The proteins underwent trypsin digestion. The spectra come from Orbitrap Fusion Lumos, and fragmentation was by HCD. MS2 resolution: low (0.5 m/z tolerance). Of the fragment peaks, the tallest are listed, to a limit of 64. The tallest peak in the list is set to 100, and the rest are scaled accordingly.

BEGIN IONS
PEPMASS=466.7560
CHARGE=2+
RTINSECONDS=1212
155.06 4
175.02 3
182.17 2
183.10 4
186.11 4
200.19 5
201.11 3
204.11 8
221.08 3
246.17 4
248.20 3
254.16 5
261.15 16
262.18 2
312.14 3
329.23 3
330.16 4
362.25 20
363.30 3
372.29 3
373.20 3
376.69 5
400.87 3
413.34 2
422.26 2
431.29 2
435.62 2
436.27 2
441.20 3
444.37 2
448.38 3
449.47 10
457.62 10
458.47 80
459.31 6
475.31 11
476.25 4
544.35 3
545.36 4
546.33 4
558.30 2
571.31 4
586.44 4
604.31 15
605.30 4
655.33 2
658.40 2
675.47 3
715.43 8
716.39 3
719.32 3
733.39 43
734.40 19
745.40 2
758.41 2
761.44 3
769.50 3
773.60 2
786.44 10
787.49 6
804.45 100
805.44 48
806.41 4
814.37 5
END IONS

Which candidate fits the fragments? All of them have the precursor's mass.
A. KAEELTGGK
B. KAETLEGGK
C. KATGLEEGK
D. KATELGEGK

A fits best.

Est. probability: 0.99
Ion assignments:
| m/z | ion |
|---|---|
| 182.17 | b2-H2O |
| 183.10 | b2-NH3 |
| 186.11 | y2-H2O |
| 200.19 | b2 |
| 204.11 | y2 |
| 261.15 | y3 |
| 312.14 | b3-NH3 |
| 329.23 | b3 |
| 362.25 | y4 |
| 363.30 | y4 13C |
| 441.20 | b4-NH3 |
| 457.62 | precursor-H2O^2+ |
| 475.31 | y5 |
| 476.25 | y5 13C |
| 571.31 | b5 |
| 604.31 | y6 |
| 605.30 | y6 13C |
| 655.33 | b6-NH3 |
| 715.43 | y7-H2O |
| 733.39 | y7 |
| 734.40 | y7 13C |
| 786.44 | b8 |
| 804.45 | y8 |
| 805.44 | y8 13C |